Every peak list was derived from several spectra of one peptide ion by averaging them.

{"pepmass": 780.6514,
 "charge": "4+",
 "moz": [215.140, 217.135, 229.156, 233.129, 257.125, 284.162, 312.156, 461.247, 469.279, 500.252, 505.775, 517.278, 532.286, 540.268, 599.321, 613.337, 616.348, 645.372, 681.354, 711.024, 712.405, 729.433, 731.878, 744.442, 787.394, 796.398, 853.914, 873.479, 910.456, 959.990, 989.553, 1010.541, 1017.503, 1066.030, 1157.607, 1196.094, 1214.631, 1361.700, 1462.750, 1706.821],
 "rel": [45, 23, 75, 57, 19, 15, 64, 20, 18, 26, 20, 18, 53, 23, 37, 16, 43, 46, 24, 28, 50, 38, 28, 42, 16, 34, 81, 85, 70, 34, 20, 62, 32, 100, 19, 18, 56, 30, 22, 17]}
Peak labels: 257.125 ANA internal; 312.156 PDV internal; 461.247 y4; 469.279 b5; 505.775 y9²⁺; 532.286 y5; 540.268 PDVLD internal; 599.321 b6-NH3; 616.348 b6; 645.372 y6; 681.354 y12²⁺; 711.024 y19³⁺; 712.405 b7-NH3; 729.433 b7; 731.878 y13²⁺; 744.442 y7; 787.394 y14-H2O²⁺; 796.398 y14²⁺; 853.914 y15²⁺; 873.479 y8; 910.456 y16²⁺; 959.990 y17²⁺; 989.553 b9; 1010.541 y9; 1017.503 y18²⁺; 1066.030 y19²⁺; 1157.607 y10; 1196.094 y21²⁺; 1214.631 y11; 1361.700 y12; 1462.750 y13; 1706.821 y15
Peptide: IVANAFLPYPDVLDETFGFHEVIAQTGR
ID confidence: 99%
Formula: C145H215N35O42
Monoisotopic mass: 3118.5764 Da
Explained intensity: 82%
Source protein: Ribosomal RNA small subunit methyltransferase C (rsmC, P39406)
Position in protein: 301-328
Taxon: Escherichia coli
Residues the ladder does not order: I1-A5, P8-Y9, Q25-R28

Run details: Organism of origin: Escherichia coli. Peptides were fragmented with HCD.